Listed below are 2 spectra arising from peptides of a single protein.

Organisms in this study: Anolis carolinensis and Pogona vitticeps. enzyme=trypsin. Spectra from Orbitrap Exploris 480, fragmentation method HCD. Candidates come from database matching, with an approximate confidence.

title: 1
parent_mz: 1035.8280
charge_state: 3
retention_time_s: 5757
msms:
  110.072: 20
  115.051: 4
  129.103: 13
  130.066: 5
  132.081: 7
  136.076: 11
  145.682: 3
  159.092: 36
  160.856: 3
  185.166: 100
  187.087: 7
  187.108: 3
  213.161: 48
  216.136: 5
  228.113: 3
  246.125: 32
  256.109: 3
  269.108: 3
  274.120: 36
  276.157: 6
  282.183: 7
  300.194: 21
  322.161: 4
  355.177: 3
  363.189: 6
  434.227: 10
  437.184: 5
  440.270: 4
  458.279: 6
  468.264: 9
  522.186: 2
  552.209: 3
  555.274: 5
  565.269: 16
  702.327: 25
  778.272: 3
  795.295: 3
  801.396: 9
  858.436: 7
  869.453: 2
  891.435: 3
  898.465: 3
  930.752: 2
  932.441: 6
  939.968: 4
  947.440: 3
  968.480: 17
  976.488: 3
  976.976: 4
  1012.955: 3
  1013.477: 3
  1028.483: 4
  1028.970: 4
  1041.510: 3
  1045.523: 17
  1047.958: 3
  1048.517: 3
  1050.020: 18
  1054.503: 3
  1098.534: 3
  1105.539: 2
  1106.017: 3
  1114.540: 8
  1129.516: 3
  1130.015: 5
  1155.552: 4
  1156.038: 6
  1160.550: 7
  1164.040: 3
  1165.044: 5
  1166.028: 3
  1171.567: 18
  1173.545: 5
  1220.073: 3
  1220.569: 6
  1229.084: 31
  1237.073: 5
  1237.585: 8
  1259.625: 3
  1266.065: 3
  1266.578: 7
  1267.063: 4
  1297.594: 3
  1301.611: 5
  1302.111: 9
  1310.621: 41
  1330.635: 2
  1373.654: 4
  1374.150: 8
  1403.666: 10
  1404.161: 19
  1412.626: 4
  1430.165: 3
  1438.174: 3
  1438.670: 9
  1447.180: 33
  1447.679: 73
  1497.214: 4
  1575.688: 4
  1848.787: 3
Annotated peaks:
* 110.072 = imm. H
* 136.076 = imm. Y
* 159.092 = imm. W
* 185.166 = a2
* 187.108 = VS internal
* 213.161 = b2
* 216.136 = SK internal
* 246.125 = SW-CO internal
* 256.109 = SW-H2O internal
* 269.108 = HM internal
* 274.120 = SW internal
* 276.157 = y2
* 282.183 = b3-H2O
* 300.194 = b3
* 363.189 = y3
* 434.227 = y4
* 437.184 = SWY internal
* 468.264 = b4-H2O
* 522.186 = YDNE internal
* 552.209 = SWYD internal
* 565.269 = y5
* 702.327 = y6
* 801.396 = y7
* 858.436 = y15++
* 932.441 = y8
* 939.968 = y16++
* 968.480 = y17++
* 1045.523 = y9
* 1050.020 = y18++
* 1106.017 = y19-NH3++
* 1114.540 = y19++
* 1160.550 = y10
* 1220.073 = y21-H2O++
* 1220.569 = y21-H2O++ iso1
* 1259.625 = y11
Leading candidate: LVSWYDNEYGYSNRVVDLMVHMASKE
Certainty: confident, 99%

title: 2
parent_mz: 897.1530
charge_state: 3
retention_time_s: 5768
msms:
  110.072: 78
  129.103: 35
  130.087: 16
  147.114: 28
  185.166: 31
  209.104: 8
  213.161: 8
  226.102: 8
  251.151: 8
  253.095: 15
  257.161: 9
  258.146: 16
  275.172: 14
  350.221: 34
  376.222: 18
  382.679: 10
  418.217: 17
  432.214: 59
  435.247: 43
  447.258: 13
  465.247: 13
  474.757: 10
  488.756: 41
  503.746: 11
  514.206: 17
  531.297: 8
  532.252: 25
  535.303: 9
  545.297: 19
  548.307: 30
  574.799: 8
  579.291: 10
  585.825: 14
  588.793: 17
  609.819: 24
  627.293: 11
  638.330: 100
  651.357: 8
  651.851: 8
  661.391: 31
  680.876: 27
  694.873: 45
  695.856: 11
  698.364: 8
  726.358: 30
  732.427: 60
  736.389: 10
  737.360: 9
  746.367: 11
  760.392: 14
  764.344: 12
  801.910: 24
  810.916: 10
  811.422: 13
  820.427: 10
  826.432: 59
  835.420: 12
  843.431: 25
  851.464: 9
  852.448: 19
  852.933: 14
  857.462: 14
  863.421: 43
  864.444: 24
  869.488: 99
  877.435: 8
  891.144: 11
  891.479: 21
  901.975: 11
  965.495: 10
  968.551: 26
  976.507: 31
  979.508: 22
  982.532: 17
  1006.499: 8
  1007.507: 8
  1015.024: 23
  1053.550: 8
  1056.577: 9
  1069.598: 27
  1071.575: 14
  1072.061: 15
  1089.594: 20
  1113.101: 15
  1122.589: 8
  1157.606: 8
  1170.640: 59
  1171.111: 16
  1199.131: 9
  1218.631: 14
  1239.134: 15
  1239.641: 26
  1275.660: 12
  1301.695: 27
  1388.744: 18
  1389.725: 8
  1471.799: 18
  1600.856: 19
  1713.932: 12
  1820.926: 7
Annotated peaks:
* 110.072 = imm. H
* 129.103 = y1-H2O
* 130.087 = y1-NH3
* 147.114 = y1
* 185.166 = a2
* 209.104 = HA internal
* 213.161 = b2
* 251.151 = IH internal
* 253.095 = HD internal
* 257.161 = y2-H2O
* 258.146 = y2-NH3
* 275.172 = y2
* 350.221 = b3
* 376.222 = y3
* 432.214 = b7++
* 435.247 = y8++
* 447.258 = y4
* 465.247 = b4
* 488.756 = b8++
* 514.206 = HDNF internal
* 535.303 = y10++
* 545.297 = b9++
* 548.307 = y5
* 579.291 = b5
* 585.825 = y11++
* 609.819 = b10++
* 638.330 = b11++
* 651.357 = y12++
* 661.391 = y6
* 694.873 = b12++
* 698.364 = a6
* 726.358 = b6
* 732.427 = y7
* 760.392 = b13++
* 801.910 = b14-H2O++
* 810.916 = b14++
* 811.422 = b14++ iso1
* 826.432 = y22+++
* 835.420 = a7
* 852.933 = b15-NH3++
* 857.462 = y16++
* 863.421 = b7
* 869.488 = y8
* 891.144 = parent-H2O+++
* 891.479 = parent-NH3+++
* 901.975 = b16-H2O++
* 968.551 = y9
* 976.507 = b8
* 979.508 = b17++
* 982.532 = y18++
* 1006.499 = b18-NH3++
* 1015.024 = b18++
* 1069.598 = y10
* 1071.575 = b19++
* 1089.594 = b9
* 1113.101 = y20++
* 1157.606 = b21++
* 1170.640 = y11
* 1199.131 = b22-H2O++
* 1218.631 = b10
* 1239.134 = y22++
* 1239.641 = y22++ iso1
* 1275.660 = b11
* 1301.695 = y12
* 1388.744 = b12
* 1471.799 = y14
* 1600.856 = y15
* 1713.932 = y16
* 1820.926 = b16
Leading candidate: VIHDNFHIIEGLMTTVHAITATQK
Certainty: fairly confident, 90%

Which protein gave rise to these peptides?
Glyceraldehyde-3-phosphate dehydrogenase (GAPDH, A0A6J0UNX2, Pogona vitticeps).

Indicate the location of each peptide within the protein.
VIHDNFHIIEGLMTTVHAITATQK (161-184), LVSWYDNEYGYSNRVVDLMVHMASKE (308-333).

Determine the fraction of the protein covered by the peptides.
Of the 333 residues in the protein, the peptides cover 50, or 15%.